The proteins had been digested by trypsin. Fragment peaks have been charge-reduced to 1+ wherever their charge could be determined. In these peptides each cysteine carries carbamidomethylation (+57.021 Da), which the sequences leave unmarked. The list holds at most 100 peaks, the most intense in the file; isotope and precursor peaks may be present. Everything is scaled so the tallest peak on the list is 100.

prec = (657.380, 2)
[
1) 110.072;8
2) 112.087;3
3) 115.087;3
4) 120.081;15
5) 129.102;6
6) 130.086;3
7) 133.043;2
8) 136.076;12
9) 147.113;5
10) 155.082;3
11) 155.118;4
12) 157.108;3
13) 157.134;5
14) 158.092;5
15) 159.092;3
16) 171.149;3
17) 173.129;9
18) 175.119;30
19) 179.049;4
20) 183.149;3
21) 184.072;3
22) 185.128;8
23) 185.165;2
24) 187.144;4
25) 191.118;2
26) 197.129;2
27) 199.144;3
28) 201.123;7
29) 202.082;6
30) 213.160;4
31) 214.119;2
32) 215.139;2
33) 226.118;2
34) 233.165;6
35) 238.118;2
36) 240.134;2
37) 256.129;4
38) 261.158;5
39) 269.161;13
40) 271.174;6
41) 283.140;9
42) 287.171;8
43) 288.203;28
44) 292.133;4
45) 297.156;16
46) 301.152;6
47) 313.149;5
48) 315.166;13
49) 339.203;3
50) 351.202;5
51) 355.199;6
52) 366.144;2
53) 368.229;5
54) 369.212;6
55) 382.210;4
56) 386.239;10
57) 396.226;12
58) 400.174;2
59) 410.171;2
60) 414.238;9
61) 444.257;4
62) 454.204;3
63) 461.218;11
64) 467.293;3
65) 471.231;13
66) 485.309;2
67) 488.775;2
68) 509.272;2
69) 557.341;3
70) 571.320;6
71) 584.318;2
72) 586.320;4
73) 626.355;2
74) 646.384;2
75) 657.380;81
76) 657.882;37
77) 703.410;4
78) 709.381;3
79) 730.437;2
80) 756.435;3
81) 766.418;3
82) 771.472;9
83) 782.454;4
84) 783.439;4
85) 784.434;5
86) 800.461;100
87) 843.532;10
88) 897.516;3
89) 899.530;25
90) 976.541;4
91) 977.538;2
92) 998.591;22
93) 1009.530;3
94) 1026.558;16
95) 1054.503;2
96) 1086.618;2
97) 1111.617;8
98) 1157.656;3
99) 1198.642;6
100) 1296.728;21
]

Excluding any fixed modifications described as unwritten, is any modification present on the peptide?
No, none.

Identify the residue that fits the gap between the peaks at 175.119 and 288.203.
Spacing 113.084 -> leucine or isoleucine (L/I), residue mass 113.084.

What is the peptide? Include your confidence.
RAQDLLSLEIR (almost certain, 99%)

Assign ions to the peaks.
175.119 = y1+, 288.203 = y2+, 843.532 = y7+, 1086.618 = y9+, 1157.656 = y10+, 471.231 = b4+, 584.318 = b5+, 784.434 = b7+, 897.516 = b8+, 1026.558 = b9+, 157.108 = y1-H2O+, 158.092 = y1-NH3+, 271.174 = y2-NH3+, 454.204 = b4-NH3+, 766.418 = b7-H2O+, 1009.530 = b9-NH3+, 756.435 = a7+, 657.380 = p++, 112.087 = R-NH3 immonium, 657.882 = p++ isotope